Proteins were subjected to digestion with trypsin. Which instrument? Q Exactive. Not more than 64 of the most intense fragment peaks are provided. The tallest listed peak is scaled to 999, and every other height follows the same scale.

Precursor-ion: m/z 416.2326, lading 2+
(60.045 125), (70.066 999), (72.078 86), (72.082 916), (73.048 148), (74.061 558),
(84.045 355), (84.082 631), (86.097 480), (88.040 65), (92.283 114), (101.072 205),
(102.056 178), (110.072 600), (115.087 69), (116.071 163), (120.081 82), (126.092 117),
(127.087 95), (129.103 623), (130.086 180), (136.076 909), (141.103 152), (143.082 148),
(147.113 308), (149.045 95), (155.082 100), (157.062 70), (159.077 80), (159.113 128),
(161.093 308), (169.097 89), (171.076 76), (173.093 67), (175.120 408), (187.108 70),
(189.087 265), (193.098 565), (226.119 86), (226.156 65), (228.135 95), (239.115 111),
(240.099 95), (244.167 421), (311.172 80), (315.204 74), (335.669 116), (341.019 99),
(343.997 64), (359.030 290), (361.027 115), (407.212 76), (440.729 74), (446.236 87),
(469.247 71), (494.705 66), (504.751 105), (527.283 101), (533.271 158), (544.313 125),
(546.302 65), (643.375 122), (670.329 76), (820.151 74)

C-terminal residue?
Lysine (K)

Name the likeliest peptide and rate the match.
TSVQTAPK
Posterior probability: 0.99

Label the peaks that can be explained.
147.113 (y1+), 244.167 (y2+), 315.204 (y3+), 544.313 (y5+), 643.375 (y6+), 189.087 (b2+), 129.103 (y1-H2O+), 130.086 (y1-NH3+), 226.156 (y2-H2O+), 527.283 (y5-NH3+), 171.076 (b2-H2O+), 74.061 (a1+), 161.093 (a2+), 60.045 (imm S), 70.066 (imm P), 72.082 (imm V), 84.045 (imm Q-NH3), 84.082 (imm K-NH3), 101.072 (imm Q)

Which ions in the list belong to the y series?
y1, y2, y3, y5 and y6.

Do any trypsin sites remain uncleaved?
Zero.

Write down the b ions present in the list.
b2.